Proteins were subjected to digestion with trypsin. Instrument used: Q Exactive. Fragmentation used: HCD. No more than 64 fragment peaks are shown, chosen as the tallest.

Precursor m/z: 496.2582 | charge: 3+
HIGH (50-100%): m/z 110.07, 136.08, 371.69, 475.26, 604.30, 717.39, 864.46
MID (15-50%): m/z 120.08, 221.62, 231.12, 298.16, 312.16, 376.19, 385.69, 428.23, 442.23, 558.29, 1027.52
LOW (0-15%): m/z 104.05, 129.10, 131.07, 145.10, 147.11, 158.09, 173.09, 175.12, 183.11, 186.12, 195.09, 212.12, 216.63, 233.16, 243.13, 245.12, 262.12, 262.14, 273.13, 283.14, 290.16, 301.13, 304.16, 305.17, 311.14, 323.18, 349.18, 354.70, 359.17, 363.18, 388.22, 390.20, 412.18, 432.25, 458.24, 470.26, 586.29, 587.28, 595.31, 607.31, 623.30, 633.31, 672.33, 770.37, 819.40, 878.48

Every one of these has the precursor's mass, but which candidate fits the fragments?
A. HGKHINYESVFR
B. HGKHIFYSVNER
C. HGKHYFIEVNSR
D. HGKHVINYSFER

Final answer: C, HGKHYFIEVNSR.

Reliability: secure
Labelled peaks: y5 at 604.30, y6 at 717.39, immonium H at 110.07, immonium Y at 136.08, y7 at 864.46, y4 at 475.26, immonium F at 120.08, b7^2+ at 442.23, b6^2+ at 385.69, y3 at 376.19, y8 at 1027.52, b4-18^2+ at 221.62, b5^2+ at 312.16, internal YF-28 at 283.14, y1 at 175.12, b2 at 195.09, b3 at 323.18, y5-18 at 586.29, y3-17 at 359.17, b5 at 623.30, b3-18 at 305.17, b6 at 770.37, internal YF at 311.14, a5 at 595.31, internal GK at 186.12, internal HY at 301.13, y5-17 at 587.28, internal IE at 243.13, internal HY-28 at 273.13, y1-17 at 158.09, y2-17 at 245.12